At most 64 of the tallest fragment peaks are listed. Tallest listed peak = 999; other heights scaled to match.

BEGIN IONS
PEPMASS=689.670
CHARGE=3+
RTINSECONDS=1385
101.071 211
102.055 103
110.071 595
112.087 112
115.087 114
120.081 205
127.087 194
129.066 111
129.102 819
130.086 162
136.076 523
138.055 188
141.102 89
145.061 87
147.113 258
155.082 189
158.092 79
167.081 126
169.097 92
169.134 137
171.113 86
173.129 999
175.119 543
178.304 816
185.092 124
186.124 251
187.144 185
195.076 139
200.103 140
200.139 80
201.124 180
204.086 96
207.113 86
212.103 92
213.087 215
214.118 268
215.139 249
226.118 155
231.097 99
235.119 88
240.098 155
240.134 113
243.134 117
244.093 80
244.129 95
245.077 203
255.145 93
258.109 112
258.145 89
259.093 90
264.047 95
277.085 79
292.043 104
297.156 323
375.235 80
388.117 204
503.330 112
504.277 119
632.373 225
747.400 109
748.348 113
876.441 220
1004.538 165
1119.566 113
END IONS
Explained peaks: Q immonium = 101.07 | E immonium = 102.06 | R-NH3 immonium = 112.09 | y1-H2O = 129.10 | y1-NH3 = 130.09 | y1 = 147.11 | a2 = 173.13 | y3-NH3 2+ = 200.14 | b2 = 201.12 | y4 = 503.33 | y5 = 632.37 | y6 = 747.40 | y7 = 876.44 | y8 = 1004.54 | y9 = 1119.57
Top candidate: SLQEM(ox)IETDKEDESLRK
Chance of being right: 99%
Next best: none close
Modifications: oxidation on M5 | Calculated monoisotopic mass: 2065.9838 Da | Share of listed intensity explained: 31% | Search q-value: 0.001 | From protein: Rho GDP-dissociation inhibitor 3 (O3P69_002348, A0AAW0V6U8) | Residues whose order the peaks leave open: S1-L2, Q3-T8, S14-R16

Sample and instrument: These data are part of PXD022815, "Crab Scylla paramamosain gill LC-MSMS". Taxonomy: Scylla paramamosain. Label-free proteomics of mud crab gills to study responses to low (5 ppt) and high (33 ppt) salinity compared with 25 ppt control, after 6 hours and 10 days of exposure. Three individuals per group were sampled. The digesting enzyme was trypsin. Mass spectrometer: Orbitrap Fusion Lumos. Fragmentation method: HCD.